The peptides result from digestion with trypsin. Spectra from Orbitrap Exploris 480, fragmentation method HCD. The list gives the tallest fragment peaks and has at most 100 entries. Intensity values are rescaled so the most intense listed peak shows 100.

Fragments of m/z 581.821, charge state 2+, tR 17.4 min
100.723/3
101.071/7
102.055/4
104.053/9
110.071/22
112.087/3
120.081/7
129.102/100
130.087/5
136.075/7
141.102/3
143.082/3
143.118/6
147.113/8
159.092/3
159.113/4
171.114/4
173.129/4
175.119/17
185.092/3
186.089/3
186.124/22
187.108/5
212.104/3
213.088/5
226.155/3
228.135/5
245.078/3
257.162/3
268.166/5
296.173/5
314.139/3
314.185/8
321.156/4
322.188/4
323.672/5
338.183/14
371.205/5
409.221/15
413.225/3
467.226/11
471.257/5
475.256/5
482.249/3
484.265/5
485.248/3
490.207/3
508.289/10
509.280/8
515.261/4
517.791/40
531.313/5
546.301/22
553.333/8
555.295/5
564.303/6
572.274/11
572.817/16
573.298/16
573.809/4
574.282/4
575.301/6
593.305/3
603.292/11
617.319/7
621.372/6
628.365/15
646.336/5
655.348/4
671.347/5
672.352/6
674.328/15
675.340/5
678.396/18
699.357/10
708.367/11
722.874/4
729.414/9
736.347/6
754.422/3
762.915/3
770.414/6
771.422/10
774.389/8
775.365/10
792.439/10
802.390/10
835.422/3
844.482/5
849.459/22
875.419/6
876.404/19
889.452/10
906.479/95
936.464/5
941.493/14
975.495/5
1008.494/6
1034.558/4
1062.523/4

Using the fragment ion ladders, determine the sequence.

Converting the precursor at m/z 581.821 (2+) to neutral mass gives 1161.627 Da.

y series (read from the C-terminus; start 19.018, water plus a proton):
y1 175.119: +156.101 = R
y2 322.188: +147.069 = F
y3 409.221: +87.033 = S
y4 508.289: +99.068 = V
y5 621.372: +113.083 = L/I
y6 678.396: +57.024 = G
y7 792.439: +114.043 = N
y8 849.459: +57.020 = G
y9 906.479: +57.020 = G
MH+ - last y ion: 256.16 = maybe K + Q; order not shown

b series (read from the N-terminus; start 1.007, a proton):
b ion 257.162: +256.155 = maybe K + Q; order not shown
b ion 314.185: +57.023 = G
b ion 371.205: +57.020 = G
b ion 485.248: +114.043 = N
b ion 655.348: +170.100 = maybe A + V, or G + L/I; order not shown
b ion 754.422: +99.074 = V
Last b ion to whole peptide (MH+, less water): 390.20 = an unresolved gap

What the steps support is <256.155>GGNGLVSFR; they leave the rest open. Leu and Ile weigh the same, so both are written L.

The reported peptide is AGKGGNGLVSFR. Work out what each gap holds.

256.155 = AGK (calculated 256.154)
The peptide's calculated mass is 1161.625 Da.

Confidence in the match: 99%
Ion assignments: a2 = 101.071, imm R-NH3 = 112.087, imm F = 120.081, y1 = 175.119, b3 = 257.162, b4-H2O = 296.173, b4 = 314.185, y2 = 322.188, b5 = 371.205, y3 = 409.221, b6 = 485.248, y4 = 508.289, y10-NH3 2+ = 509.280, y10 2+ = 517.791, y11 2+ = 546.301, precursor-H2O 2+ = 572.817, y5 = 621.372, b8 = 655.348, y6 = 678.396, b9 = 754.422, y7 = 792.439, y8 = 849.459, y9-NH3 = 889.452, y9 = 906.479
Apparently also in the isolation window: MRDSIAQPDTPPSSIK (3+, m/z 581.63): y1 = 147.113, b4 = 490.207, y5 = 531.313, b5 = 603.292, y6 = 628.365, b6 = 674.328, y7 = 729.414, b7 = 802.390, y9 = 941.493